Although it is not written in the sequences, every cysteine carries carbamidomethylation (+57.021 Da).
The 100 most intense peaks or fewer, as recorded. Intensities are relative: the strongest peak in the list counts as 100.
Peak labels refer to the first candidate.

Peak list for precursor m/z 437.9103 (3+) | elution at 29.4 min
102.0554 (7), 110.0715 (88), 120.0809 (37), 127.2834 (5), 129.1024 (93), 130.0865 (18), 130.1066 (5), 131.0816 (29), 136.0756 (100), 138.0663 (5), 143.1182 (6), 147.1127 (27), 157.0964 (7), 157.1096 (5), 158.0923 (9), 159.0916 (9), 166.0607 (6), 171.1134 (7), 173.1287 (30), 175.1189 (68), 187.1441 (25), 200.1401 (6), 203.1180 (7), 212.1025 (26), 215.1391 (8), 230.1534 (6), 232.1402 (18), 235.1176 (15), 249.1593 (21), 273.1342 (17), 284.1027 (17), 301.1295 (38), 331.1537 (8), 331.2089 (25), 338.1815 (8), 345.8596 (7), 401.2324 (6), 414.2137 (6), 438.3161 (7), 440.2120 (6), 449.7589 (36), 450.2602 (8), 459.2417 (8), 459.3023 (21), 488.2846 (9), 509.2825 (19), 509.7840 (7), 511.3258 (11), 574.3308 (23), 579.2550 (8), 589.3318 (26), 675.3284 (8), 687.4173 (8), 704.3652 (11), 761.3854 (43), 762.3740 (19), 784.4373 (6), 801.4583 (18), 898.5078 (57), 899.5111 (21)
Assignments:
ion	m/z
y1	175.1189
y2	232.1402
y3	331.2089
y4	459.3023
y4++	230.1534
y5	574.3308
y6	687.4173
y7	801.4583
y7++	401.2324
y8	898.5078
y8++	449.7589
y9+++	345.8596
b3	414.2137
y1-H2O	157.1096
y1-NH3	158.0923
y7-NH3	784.4373
y9-H2O++	509.2825
a2	249.1593
internal-VG-CO	129.1024
internal-VG	157.0964
internal-PN	212.1025
internal-HP	235.1176
internal-YH-CO	273.1342
internal-YH	301.1295
internal-PNID	440.2120
H immonium	110.0715
Y immonium	136.0756
internal-VG-CO M+1	130.1066
y8++ M+1	450.2602
y9-H2O++ M+1	509.7840
y8 M+1	899.5111
Interpretation: IYHPNIDKVGR 99%
Modified residues: none | Formula: C59H94N18O16 | Theoretical neutral mass: 1310.7095 Da | Precursor mass error: -0.3 ppm | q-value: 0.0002 | From protein: UBC core domain-containing protein (DPMN_121112, A0A9D4JQT1) | Location: 76-86 | Organism: Dreissena polymorpha | Measured neutral mass: 1310.709 Da

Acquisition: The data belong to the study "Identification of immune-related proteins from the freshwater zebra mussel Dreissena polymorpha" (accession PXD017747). This sample is of Dreissena polymorpha origin. The digest was prepared with trypsin. Mass spectrometer: Q Exactive HF.